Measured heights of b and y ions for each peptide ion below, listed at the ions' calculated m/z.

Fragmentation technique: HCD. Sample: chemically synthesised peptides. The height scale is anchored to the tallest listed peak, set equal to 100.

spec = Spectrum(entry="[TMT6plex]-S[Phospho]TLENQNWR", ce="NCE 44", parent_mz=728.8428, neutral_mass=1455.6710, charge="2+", Mz=np.array([175.119, 361.198, 397.169, 475.241, 498.216, 603.300, 611.300, 717.343, 740.343, 846.385, 854.386, 959.469, 1060.517]), height=np.array([100, 31, 12, 14, 3, 7, 5, 25, 5, 9, 2, 8, 8]), annotation=["y1", "y2", "b1", "y3", "b2", "y4", "b3", "y5", "b4", "y6", "b5", "y7", "y8"])

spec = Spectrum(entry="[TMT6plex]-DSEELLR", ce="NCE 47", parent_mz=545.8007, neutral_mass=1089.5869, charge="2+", Mz=np.array([175.119, 288.203, 345.197, 401.287, 432.229, 530.330, 561.272, 659.372, 690.314, 746.404, 803.398]), height=np.array([100, 11, 24, 18, 19, 15, 60, 3, 90, 27, 12]), annotation=["y1", "y2", "b1", "y3", "b2", "y4", "b3", "y5", "b4", "y6", "b5"])

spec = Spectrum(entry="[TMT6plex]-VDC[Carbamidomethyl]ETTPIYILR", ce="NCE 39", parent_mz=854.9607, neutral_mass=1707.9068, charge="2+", Mz=np.array([175.119, 288.203, 329.239, 401.287, 444.266, 564.350, 604.296, 677.434, 733.339, 774.487, 834.386, 875.535, 935.434, 976.583, 1032.487, 1105.625, 1145.571, 1265.656, 1308.634, 1380.683, 1421.718, 1534.802]), height=np.array([100, 16, 46, 11, 98, 11, 18, 2, 31, 31, 27, 11, 61, 24, 4, 10, 30, 43, 12, 26, 4, 7]), annotation=["y1", "y2", "b1", "y3", "b2", "y4", "b3", "y5", "b4", "y6", "b5", "y7", "b6", "y8", "b7", "y9", "b8", "y10", "b9", "y11", "b10", "b11"])

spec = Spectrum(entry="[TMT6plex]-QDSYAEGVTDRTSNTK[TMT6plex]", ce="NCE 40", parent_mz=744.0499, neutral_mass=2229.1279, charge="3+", Mz=np.array([358.229, 376.276, 468.277, 473.256, 477.323, 560.288, 591.366, 654.359, 678.398, 723.351, 726.352, 754.399, 779.446, 794.388, 835.931, 877.413, 879.447, 923.431, 935.547, 936.960, 980.452, 1079.521, 1295.595]), height=np.array([30, 100, 55, 93, 25, 44, 19, 53, 24, 62, 21, 11, 37, 51, 13, 14, 50, 37, 16, 32, 53, 16, 18]), annotation=["b1", "y1", "y6^2", "b2", "y2", "b3", "y3", "y10^2", "y4", "b4", "b11^2", "y12^2", "y5", "b5", "y13^2", "b14^2", "y14^2", "b6", "y6", "y15^2", "b7", "b8", "b10"])

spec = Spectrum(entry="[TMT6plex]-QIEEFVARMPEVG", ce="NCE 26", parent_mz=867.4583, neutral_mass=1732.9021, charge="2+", Mz=np.array([358.229, 401.203, 471.313, 532.244, 600.355, 601.840, 667.360, 688.345, 715.887, 729.398, 759.382, 780.408, 829.942, 858.450, 876.466, 975.535, 1005.519, 1046.572, 1134.561, 1202.673, 1263.604, 1333.714, 1376.688]), height=np.array([45, 28, 31, 12, 28, 37, 42, 10, 4, 22, 11, 95, 100, 50, 16, 15, 19, 9, 16, 6, 16, 8, 24]), annotation=["b1", "y4", "b2", "y5", "b3", "b8^2", "b9^2", "y6", "b10^2", "b4", "y7", "b11^2", "b12^2", "y8", "b5", "b6", "y9", "b7", "y10", "b8", "y11", "b9", "y12"])

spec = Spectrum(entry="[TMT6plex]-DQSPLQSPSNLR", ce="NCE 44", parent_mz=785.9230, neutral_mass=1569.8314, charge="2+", Mz=np.array([175.119, 288.203, 345.197, 402.246, 473.256, 489.278, 560.288, 586.331, 657.341, 673.363, 770.425, 801.421, 898.483, 914.505, 985.515, 1011.558, 1098.590, 1226.649]), height=np.array([58, 12, 100, 4, 44, 3, 53, 15, 7, 9, 15, 3, 9, 2, 2, 8, 3, 6]), annotation=["y1", "y2", "b1", "y3", "b2", "y4", "b3", "y5", "b4", "y6", "b5", "y7", "b6", "y8", "b7", "y9", "y10", "y11"])

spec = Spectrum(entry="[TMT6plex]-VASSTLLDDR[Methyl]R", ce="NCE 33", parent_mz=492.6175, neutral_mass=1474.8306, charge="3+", Mz=np.array([173.121, 175.119, 230.635, 288.148, 329.239, 344.690, 345.236, 400.276, 401.233, 451.756, 460.263, 574.340, 575.290, 651.367, 675.387, 688.374, 788.472, 901.556, 1016.583, 1131.609]), height=np.array([49, 26, 100, 8, 11, 9, 5, 6, 6, 4, 14, 18, 9, 16, 39, 5, 19, 4, 21, 10]), annotation=["y2^2", "y1", "y3^2", "y4^2", "b1", "y5^2", "y2", "b2", "y6^2", "y7^2", "y3", "b4", "y4", "b10^2", "b5", "y5", "b6", "b7", "b8", "b9"])

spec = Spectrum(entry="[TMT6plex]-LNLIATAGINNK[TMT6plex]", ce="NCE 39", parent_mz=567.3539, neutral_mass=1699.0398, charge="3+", Mz=np.array([343.254, 376.276, 457.297, 490.319, 570.381, 604.362, 683.465, 717.446, 754.502, 774.467, 845.504, 855.550, 926.587, 983.609]), height=np.array([10, 46, 28, 35, 100, 86, 54, 11, 46, 24, 6, 17, 10, 41]), annotation=["b1", "y1", "b2", "y2", "b3", "y3", "b4", "y4", "b5", "y5", "y6", "b6", "b7", "b8"])

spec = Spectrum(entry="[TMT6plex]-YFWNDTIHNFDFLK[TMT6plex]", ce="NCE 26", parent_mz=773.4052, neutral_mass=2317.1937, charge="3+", Mz=np.array([376.276, 393.234, 489.360, 540.302, 575.316, 631.858, 636.428, 653.825, 682.382, 710.846, 726.381, 739.896, 751.455, 784.380, 796.917, 840.424, 841.894, 889.957, 898.524, 915.428, 955.451, 963.491, 971.970, 1012.567, 1056.499, 1149.625, 1169.583, 1306.642]), height=np.array([32, 7, 27, 6, 100, 11, 46, 84, 29, 83, 5, 2, 55, 48, 2, 5, 62, 3, 54, 21, 30, 7, 15, 68, 29, 19, 62, 3]), annotation=["y1", "b1", "y2", "b2", "y7^2", "y8^2", "y3", "b8^2", "y9^2", "b9^2", "b3", "y10^2", "y4", "b10^2", "y11^2", "b4", "b11^2", "y12^2", "y5", "b12^2", "b5", "y13^2", "b13^2", "y6", "b6", "y7", "b7", "b8"])

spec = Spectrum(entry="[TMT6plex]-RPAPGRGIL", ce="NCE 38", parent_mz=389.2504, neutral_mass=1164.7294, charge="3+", Mz=np.array([132.102, 193.639, 242.166, 245.186, 277.684, 306.695, 326.211, 354.721, 386.271, 390.740, 432.772, 458.309, 461.283, 483.324, 515.330, 612.383, 683.420, 708.435, 780.473]), height=np.array([31, 38, 3, 2, 11, 19, 2, 22, 10, 3, 2, 2, 11, 3, 26, 100, 10, 2, 30]), annotation=["y1", "b1^2", "b2^2", "y2", "b3^2", "y6^2", "b4^2", "b5^2", "b1", "y8^2", "b6^2", "y4", "b7^2", "b2", "y5", "y6", "y7", "b5", "y8"])

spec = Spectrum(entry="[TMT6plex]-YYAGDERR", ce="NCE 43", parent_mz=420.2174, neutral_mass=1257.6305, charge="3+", Mz=np.array([166.114, 175.119, 230.635, 288.148, 316.659, 331.220, 352.178, 393.234, 433.709, 460.263, 556.297, 627.334, 684.355, 703.348, 799.382]), height=np.array([33, 99, 100, 3, 3, 4, 7, 72, 8, 5, 36, 7, 6, 4, 11]), annotation=["y2^2", "y1", "y3^2", "y4^2", "y5^2", "y2", "y6^2", "b1", "y7^2", "y3", "b2", "b3", "b4", "y6", "b5"])

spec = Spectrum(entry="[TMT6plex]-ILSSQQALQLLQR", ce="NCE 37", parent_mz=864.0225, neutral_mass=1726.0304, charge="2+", Mz=np.array([175.119, 303.178, 343.254, 416.262, 456.338, 529.346, 543.370, 630.402, 657.404, 758.461, 770.488, 841.525, 886.520, 957.557, 969.584, 1070.641, 1097.643, 1184.675, 1198.699, 1271.707, 1311.783, 1384.791, 1424.867, 1552.926]), height=np.array([35, 8, 100, 9, 66, 9, 20, 10, 8, 14, 7, 12, 16, 22, 10, 13, 7, 13, 10, 29, 4, 37, 2, 4]), annotation=["y1", "y2", "b1", "y3", "b2", "y4", "b3", "b4", "y5", "b5", "y6", "y7", "b6", "b7", "y8", "b8", "y9", "y10", "b9", "y11", "b10", "y12", "b11", "b12"])

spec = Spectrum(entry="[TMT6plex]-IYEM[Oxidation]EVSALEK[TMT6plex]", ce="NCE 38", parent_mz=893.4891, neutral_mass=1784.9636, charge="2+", Mz=np.array([343.254, 376.276, 505.318, 506.318, 618.402, 635.360, 689.440, 776.472, 782.396, 875.540, 911.438, 1004.583, 1010.507, 1097.539, 1168.576, 1281.660]), height=np.array([100, 76, 41, 48, 30, 56, 28, 51, 4, 21, 8, 12, 4, 3, 2, 2]), annotation=["b1", "y1", "y2", "b2", "y3", "b3", "y4", "y5", "b4", "y6", "b5", "y7", "b6", "b7", "b8", "b9"])